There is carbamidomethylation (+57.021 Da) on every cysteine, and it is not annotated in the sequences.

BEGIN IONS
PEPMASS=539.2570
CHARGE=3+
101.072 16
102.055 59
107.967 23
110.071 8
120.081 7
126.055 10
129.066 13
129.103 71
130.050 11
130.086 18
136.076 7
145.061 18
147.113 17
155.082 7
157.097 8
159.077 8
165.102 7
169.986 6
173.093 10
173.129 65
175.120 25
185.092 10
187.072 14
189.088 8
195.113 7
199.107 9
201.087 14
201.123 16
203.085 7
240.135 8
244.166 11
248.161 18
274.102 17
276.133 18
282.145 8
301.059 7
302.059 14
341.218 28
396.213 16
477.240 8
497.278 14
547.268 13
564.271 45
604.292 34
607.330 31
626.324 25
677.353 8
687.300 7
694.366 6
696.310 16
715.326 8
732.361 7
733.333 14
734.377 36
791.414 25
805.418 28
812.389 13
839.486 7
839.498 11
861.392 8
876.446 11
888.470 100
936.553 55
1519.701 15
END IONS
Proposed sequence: TRAPAEEGAEGPSDTK (very high)
Formula: C65H106N20O28
Calculated monoisotopic mass: 1614.7485 Da
Backbone bonds with an ion: 10 of 15
Protein: Zinc finger protein 516 (ZNF516, Q92618)
Species: Homo sapiens
Precursor neutral mass: 1614.749 Da
Stretches of unproven order: T1-A3, P4-A5, P12-D14
Fragment annotation: 102.055: imm. E; 129.103: y1-18; 130.086: y1-17; 147.113: y1; 165.102: b3(2+); 173.093: y3-18(2+); 240.135: b5-18(2+); 248.161: y2; 497.278: b5; 547.268: y5; 604.292: y6; 626.324: b6; 715.326: y7-18; 733.333: y7; 812.389: b8; 861.392: y9

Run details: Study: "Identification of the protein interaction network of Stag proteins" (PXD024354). The sample analysed here came from Homo sapiens. The protein sample was treated with trypsin for digestion. Mass spectrometer: Q Exactive. These are deconvoluted peaks, so an ion of higher charge, the precursor included, can appear at its 1+ m/z.